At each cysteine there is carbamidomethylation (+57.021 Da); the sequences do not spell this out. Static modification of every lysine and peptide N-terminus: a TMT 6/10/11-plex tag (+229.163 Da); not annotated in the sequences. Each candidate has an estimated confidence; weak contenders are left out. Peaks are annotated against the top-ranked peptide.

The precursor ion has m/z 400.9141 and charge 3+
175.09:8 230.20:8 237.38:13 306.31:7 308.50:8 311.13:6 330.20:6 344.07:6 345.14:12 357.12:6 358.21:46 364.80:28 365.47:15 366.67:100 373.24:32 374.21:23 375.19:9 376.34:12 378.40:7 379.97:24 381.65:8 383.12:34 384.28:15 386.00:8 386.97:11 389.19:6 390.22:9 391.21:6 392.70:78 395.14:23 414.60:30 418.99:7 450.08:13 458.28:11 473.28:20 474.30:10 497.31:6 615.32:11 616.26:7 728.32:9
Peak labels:
358.21,y7^2
414.60,b7^2
364.80,b6^2
395.14,prec-H2O^3
473.28,y4
450.08,b8^2
237.38,y4^2
615.32,b5
728.32,b6
308.50,b5^2
175.09,y1
357.12,y3-NH3
Ranking:
1) AVSGAIVAQR - 95%
Modified residues: only the fixed ones; Precursor error: +1.3 ppm; Explained intensity: 31%; Backbone bonds with an ion: 6 of 9; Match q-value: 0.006; From protein: Pleckstrin homology domain-containing family A member 1 (PLEKHA1, Q9HB21); Protein's organism: Homo sapiens

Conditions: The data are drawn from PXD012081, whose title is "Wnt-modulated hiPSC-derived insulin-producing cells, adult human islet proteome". Species of origin: Homo sapiens. Sample conditions: run type: fraction series; material: hiPSC-derived pancreatic endocrine cells and adult pancreatic islets (mixed in TMT pool); extract: basic pH reversed-phase peptide fraction. Proteolytic enzyme: trypsin. The instrument was Orbitrap Fusion, and the fragmentation method was CID. Fragment masses are of low resolution, good to about 0.5 m/z.